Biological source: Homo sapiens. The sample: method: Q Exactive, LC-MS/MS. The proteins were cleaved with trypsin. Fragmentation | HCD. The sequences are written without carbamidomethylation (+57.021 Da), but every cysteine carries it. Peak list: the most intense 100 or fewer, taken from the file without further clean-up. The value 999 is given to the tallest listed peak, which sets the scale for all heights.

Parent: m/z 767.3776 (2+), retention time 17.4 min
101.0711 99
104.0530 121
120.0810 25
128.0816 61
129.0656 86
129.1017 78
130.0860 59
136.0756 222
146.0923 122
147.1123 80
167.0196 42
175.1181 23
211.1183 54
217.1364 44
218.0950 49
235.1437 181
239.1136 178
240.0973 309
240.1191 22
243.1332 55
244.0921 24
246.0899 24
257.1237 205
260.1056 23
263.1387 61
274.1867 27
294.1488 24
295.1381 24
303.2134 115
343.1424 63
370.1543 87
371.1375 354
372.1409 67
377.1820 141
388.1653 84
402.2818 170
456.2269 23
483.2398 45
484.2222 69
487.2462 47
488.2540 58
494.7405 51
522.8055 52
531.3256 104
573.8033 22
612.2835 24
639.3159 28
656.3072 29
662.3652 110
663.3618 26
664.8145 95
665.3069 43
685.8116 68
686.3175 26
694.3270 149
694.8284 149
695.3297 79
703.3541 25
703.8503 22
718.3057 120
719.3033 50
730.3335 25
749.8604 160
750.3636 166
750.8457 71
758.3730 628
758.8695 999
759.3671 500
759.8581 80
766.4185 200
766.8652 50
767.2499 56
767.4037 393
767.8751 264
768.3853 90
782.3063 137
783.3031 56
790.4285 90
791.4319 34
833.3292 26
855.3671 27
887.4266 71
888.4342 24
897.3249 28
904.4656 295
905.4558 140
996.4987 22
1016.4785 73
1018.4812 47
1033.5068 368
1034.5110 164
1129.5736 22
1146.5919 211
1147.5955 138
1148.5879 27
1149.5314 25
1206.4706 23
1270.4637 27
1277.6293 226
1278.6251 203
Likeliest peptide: QQMLENQMEVRK
How sure: 99%
Modified residues: none
Molecular formula: C62H108N20O21S2
Monoisotopic mass: 1532.7439 Da
Share of listed intensity explained: 64%
Taxon: Homo sapiens
Precursor neutral mass: 1532.741 Da
Residues the ladder does not order: none
Annotated peaks: [(758.8695, "prec-NH3++"), (758.3730, "prec-H2O++"), (759.3671, "prec-NH3++ M+1"), (1033.5068, "y8"), (371.1375, "b3-NH3"), (240.0973, "b2-NH3"), (904.4656, "y7"), (1277.6293, "y10"), (1146.5919, "y9"), (257.1237, "b2"), (1278.6251, "y10 M+1"), (239.1136, "b2-H2O"), (402.2818, "y3"), (1034.5110, "y8 M+1"), (694.3270, "b11++"), (694.8284, "b11++ M+1"), (1147.5955, "y9 M+1"), (104.0530, "M immonium"), (303.2134, "y2"), (662.3652, "y5"), (531.3256, "y4"), (101.0711, "a1"), (790.4285, "y6"), (370.1543, "b3-H2O"), (388.1653, "b3"), (147.1123, "y1"), (695.3297, "b11++ M+2"), (129.1017, "y1-H2O"), (1016.4785, "y8-NH3"), (887.4266, "y7-NH3"), (484.2222, "b4-NH3"), (685.8116, "b11-NH3++"), (372.1409, "b3-NH3 M+1"), (130.0860, "y1-NH3"), (243.1332, "int LE"), (483.2398, "b4-H2O"), (791.4319, "y6 M+1"), (639.3159, "y10++"), (855.3671, "b7-NH3"), (686.3175, "b11-NH3++ M+1"), (703.3541, "y11++"), (888.4342, "y7-NH3 M+1"), (612.2835, "b5-H2O"), (244.0921, "int EN"), (260.1056, "int QM"), (240.1191, "b2-H2O M+1"), (703.8503, "y11++ M+1"), (1129.5736, "y9-NH3"), (573.8033, "y9++")]